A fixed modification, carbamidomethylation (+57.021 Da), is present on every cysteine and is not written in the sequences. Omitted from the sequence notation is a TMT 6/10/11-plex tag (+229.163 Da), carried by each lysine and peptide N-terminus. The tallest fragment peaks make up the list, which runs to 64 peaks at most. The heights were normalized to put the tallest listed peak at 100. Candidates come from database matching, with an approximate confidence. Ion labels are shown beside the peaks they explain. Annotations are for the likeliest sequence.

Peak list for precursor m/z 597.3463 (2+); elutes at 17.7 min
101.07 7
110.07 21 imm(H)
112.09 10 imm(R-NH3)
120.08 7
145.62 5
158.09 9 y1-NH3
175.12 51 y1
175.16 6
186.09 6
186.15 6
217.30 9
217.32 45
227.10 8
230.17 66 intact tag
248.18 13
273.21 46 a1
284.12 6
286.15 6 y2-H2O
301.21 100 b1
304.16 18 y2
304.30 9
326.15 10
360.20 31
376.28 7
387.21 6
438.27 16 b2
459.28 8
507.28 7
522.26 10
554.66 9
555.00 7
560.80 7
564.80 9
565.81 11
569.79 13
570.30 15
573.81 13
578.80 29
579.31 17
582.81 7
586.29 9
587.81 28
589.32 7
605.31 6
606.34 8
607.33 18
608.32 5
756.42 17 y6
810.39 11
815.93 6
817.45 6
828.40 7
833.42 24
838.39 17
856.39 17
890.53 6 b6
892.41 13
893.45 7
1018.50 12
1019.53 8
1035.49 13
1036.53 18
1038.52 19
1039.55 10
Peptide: AHPLLEER (confidence 90%)
Elemental formula: C50[13C]4H89N14[15N]O15
Calculated mass: 1192.6767 Da
Intensity explained: 37%
Protein: N-terminal asparagine amidase (Ntan1, Q5BK79)
Precursor neutral mass: 1192.678 Da
Residues the ladder does not order: P3-E6

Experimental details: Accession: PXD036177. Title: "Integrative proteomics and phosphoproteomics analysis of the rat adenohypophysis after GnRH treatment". The specimen is from Rattus norvegicus. Sample conditions: material: adenohypophysis; multiplexed conditions: negative control and GnRH (gonadorelin) treated. The proteins had been digested by trypsin. The peptide ions were fragmented by HCD; the mass spectrometer was Q Exactive HF.